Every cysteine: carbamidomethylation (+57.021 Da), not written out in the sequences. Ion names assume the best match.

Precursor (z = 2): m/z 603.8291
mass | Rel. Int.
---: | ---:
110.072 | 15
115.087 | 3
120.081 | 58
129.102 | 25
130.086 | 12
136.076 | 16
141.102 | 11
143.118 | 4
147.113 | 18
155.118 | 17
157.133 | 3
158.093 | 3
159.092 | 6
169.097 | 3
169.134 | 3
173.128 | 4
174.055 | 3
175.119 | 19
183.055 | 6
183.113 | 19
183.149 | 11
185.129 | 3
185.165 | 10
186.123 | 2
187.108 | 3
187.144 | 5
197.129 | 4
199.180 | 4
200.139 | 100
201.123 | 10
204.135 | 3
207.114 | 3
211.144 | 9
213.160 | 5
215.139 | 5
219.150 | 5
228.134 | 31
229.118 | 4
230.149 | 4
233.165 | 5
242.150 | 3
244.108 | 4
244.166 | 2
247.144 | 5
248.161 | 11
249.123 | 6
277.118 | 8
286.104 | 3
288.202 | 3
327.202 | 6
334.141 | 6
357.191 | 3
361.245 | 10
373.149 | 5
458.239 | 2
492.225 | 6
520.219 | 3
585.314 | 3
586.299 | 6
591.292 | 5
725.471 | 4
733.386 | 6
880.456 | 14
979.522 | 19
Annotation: y1 (147.113), y2 (248.161), y3 (361.245), y6 (733.386), y7 (880.456), y8 (979.522), b2 (228.134), b3 (327.202), y1-H2O (129.102), y1-NH3 (130.086), y2-H2O (230.149), a2 (200.139), IV-CO internal (185.165), LT-CO internal (187.144), LT-H2O internal (197.129), IV internal (213.160), LT internal (215.139), VF-CO internal (219.150), GW internal (244.108), VF internal (247.144), FE-CO internal (249.123), FE internal (277.118), FEG internal (334.141), GWL internal (357.191), EGW internal (373.149), GWLT internal (458.239), FEGW internal (520.219), imm(F) (120.081), imm(W) (159.092)
Top candidate: NIVFEGWLTK, 99%
Elemental formula: C58H87N13O15; Theoretical neutral mass: 1205.6445 Da; Error: -0.7 ppm; Cleavages seen: 6 of 9; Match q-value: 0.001; Precursor neutral mass: 1205.644 Da; Residues whose order the peaks leave open: N1-I2, E5-W7

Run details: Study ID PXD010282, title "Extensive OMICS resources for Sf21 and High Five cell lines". The study covers Spodoptera frugiperda and Trichoplusia ni. Sample conditions: strain: Sf21; material: cells; extract: tryptic peptides, high pH reversed-phase prefractionated; method: MaxQuant Andromeda peak list, HCD FTMS. Digested with trypsin. The peak lists were processed by MaxQuant, which moves fragments of known charge to their 1+ m/z.